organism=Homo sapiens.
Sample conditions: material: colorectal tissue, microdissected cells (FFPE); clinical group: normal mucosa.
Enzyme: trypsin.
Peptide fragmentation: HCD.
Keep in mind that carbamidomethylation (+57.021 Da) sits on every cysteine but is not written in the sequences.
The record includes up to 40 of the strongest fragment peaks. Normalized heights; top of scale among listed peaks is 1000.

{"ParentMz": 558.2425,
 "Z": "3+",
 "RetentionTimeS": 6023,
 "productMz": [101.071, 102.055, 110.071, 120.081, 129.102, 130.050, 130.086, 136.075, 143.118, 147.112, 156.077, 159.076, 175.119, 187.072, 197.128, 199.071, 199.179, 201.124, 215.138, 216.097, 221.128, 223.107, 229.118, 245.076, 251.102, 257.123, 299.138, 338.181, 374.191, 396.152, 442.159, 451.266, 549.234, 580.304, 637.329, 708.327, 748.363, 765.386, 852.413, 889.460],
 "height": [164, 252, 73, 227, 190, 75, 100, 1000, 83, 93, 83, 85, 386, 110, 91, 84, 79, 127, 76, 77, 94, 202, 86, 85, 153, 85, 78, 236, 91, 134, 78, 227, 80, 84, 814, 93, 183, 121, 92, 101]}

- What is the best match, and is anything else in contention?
  1) YSYYDESQGEIYR (very high, 99%)

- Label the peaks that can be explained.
  Imm-Q = 101.071 | Imm-E = 102.055 | Imm-Y = 136.075 | int GE-CO = 159.076 | y1 = 175.119 | int GE = 187.072 | int SQ = 216.097 | a2 = 223.107 | int DE = 245.076 | b2 = 251.102 | y2 = 338.181 | y6-H2O++ = 374.191 | b3-H2O = 396.152 | int YYD = 442.159 | y3 = 451.266 | y4 = 580.304 | y5 = 637.329 | y6-NH3 = 748.363 | y6 = 765.386 | y7 = 852.413

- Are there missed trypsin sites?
  None were missed.

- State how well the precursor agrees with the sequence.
  The calculated value is m/z 558.2424, and the resulting error is +0.2 ppm.

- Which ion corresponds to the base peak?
  m/z: 136.075 | Ion: Imm-Y | Description: the immonium ion of tyrosine